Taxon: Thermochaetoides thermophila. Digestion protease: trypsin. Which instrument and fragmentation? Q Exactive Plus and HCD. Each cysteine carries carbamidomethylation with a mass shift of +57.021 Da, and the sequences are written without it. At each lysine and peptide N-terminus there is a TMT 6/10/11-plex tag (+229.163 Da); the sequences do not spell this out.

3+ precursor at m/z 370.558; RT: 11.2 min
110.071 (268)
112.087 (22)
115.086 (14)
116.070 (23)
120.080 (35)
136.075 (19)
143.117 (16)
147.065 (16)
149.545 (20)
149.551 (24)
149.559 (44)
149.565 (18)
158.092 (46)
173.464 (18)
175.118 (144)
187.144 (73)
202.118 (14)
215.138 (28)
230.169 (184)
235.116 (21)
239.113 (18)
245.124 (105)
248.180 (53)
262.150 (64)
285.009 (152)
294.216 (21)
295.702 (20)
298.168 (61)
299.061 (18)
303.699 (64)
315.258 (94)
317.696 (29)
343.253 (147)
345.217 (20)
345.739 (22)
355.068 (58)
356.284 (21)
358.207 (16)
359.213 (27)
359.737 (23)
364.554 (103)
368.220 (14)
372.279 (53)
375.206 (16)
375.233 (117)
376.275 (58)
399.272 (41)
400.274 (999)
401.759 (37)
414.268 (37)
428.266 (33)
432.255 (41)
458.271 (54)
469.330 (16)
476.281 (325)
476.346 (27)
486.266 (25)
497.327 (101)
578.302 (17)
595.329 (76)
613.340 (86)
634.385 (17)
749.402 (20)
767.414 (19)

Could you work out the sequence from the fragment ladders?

The precursor has m/z 370.558 and charge 3+, which gives a neutral mass of 1108.652 Da.

y series read C-terminus first; origin at water plus a proton (19.018):
y1 175.118: +156.100 = R
y2 262.150: +87.032 = S
y3 375.233: +113.083 = L/I
y4 476.281: +101.048 = T
y5 613.340: +137.059 = H
y7 767.414: +154.074 = maybe G + P; order not shown
Remainder from the last y ion to MH+: 342.25 = L/I with the terminal +229.16

b series, N-terminal residue first, counted from a proton (1.007):
b1 343.253: +342.246 = L/I with the terminal +229.16
b2 400.274: +57.021 = G
b3 497.327: +97.053 = P
b4 634.385: +137.058 = H

Peptide: LGPHTLSR | calculated mass: 1108.656 Da. The ladders do not distinguish L from I.

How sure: very strong
Peak assignments: 400.274 = b2; 476.281 = y4; 110.071 = immonium H; 230.169 = whole tag; 343.253 = b1; 175.118 = y1; 375.233 = y3; 245.124 = y2-17; 364.554 = prec-18^3+; 497.327 = b3; 315.258 = a1; 613.340 = y5; 595.329 = y5-18; 187.144 = internal TL-28; 262.150 = y2; 298.168 = y5-18^2+; 458.271 = y4-18; 372.279 = a2; 158.092 = y1-17; 317.696 = b4^2+; 215.138 = internal TL; 359.213 = b5-18^2+; 112.087 = immonium R-17; 235.116 = internal PH; 749.402 = y7-18; 767.414 = y7; 239.113 = internal HT; 634.385 = b4; 469.330 = a3; 358.207 = y3-17; 375.206 = y7-18^2+; 368.220 = b5^2+